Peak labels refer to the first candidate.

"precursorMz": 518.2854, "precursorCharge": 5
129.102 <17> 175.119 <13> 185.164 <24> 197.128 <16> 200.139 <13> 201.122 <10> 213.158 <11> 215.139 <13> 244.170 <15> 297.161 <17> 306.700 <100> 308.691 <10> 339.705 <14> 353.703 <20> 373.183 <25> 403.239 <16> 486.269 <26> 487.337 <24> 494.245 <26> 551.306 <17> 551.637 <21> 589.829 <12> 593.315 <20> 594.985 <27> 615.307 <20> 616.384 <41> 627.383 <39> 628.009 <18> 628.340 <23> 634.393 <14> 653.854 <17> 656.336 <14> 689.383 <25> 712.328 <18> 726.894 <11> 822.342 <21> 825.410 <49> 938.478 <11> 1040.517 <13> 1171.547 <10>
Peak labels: y1+ +R = 175.119, y5++ = 306.700, y15+++ = 551.306, y16+++ +M = 594.985, y17+++ +V = 628.009, b4+ = 494.245, b5+ +V = 593.315, b5++ = 297.161, b6++ +I = 353.703, b7++ +V = 403.239, y15+++ M+1 = 551.637, y17+++ M+1 = 628.340
Match: Q(+0.98)RAHVIVMAATNRPNSIDPALRR
Est. probability: 60%
Measured neutral mass: 2586.391 Da

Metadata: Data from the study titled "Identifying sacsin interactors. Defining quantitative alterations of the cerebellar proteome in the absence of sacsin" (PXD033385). The study's record names Homo sapiens and Mus musculus. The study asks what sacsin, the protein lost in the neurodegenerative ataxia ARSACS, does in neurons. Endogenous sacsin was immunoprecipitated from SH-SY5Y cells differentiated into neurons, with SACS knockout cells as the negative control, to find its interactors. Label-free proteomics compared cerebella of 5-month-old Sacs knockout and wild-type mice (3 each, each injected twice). Enzymatic digestion was performed using trypsin. Which fragmentation method? HCD.